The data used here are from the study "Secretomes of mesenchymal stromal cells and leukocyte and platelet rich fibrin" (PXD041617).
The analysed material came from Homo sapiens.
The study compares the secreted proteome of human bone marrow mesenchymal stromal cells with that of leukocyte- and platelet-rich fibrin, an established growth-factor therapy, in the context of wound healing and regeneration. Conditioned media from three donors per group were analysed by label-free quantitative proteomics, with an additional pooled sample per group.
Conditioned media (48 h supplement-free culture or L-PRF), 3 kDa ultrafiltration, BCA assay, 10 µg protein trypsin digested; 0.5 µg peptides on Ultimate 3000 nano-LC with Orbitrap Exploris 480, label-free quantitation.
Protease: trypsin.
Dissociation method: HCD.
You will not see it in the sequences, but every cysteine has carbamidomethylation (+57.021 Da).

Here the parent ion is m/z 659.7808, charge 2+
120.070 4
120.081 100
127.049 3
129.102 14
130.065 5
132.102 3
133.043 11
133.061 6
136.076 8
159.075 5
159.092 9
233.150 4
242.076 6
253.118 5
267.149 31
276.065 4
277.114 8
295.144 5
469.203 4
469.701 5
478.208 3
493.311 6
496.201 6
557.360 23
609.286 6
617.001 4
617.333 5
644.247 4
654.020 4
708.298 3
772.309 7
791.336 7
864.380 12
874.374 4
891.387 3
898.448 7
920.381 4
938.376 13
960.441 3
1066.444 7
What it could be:
#1 FFTSHNGM(ox)QFS, 40%
Neutral mass: 1317.547 Da
Matched peaks:
120.08  F immonium
253.12  y2
267.15  a2
295.14  b2
469.70  b8++
791.34  b7
920.38  b8-H2O
938.38  b8
1066.44  b9